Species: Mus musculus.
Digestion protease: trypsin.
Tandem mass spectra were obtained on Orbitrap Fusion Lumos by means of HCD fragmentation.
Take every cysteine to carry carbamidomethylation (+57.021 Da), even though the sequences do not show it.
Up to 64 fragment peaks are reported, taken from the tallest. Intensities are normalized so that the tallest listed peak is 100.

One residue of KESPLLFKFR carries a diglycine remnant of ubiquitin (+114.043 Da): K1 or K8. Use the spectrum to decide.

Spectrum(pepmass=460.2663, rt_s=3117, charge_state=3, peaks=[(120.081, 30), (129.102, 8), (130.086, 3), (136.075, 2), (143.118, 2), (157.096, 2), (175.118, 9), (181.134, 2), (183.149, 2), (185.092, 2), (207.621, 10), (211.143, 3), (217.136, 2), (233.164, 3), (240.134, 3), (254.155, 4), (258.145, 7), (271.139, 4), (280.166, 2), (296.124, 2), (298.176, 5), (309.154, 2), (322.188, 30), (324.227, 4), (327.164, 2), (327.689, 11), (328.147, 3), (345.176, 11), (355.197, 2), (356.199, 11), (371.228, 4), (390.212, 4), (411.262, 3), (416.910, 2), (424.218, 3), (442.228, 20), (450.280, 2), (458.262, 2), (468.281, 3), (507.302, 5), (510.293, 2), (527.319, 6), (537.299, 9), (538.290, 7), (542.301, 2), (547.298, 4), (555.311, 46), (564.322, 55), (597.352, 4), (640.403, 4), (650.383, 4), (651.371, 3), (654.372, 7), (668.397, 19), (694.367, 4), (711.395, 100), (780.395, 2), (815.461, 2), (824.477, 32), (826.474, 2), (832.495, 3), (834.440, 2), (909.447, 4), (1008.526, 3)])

b5 at 555.311, y3 at 564.322 and y4 at 711.395 can be matched with the modification on K8, but not with it on K1. Site = K8; peptide = KESPLLFK[GG]FR.

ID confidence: 99%
Identified fragments:
- immonium F, 120.081
- internal SP-CO, 157.096
- y1, 175.118
- internal PL-CO, 183.149
- internal SP, 185.092
- internal PL, 211.143
- b2-H2O, 240.134
- b2, 258.145
- internal SPL-H2O, 280.166
- internal SPL, 298.176
- y2, 322.188
- internal PLL, 324.227
- b3-H2O, 327.164
- b3-NH3, 328.147
- b3, 345.176
- y4 2+, 356.199
- internal FK[GG], 390.212
- internal SPLL, 411.262
- b4-H2O, 424.218
- b4, 442.228
- a5, 527.319
- b5-H2O, 537.299
- b5-NH3, 538.290
- y3-NH3, 547.298
- b5, 555.311
- y3, 564.322
- a6, 640.403
- b6-H2O, 650.383
- b6-NH3, 651.371
- b6, 668.397
- y4-NH3, 694.367
- y4, 711.395
- b7, 815.461
- y5, 824.477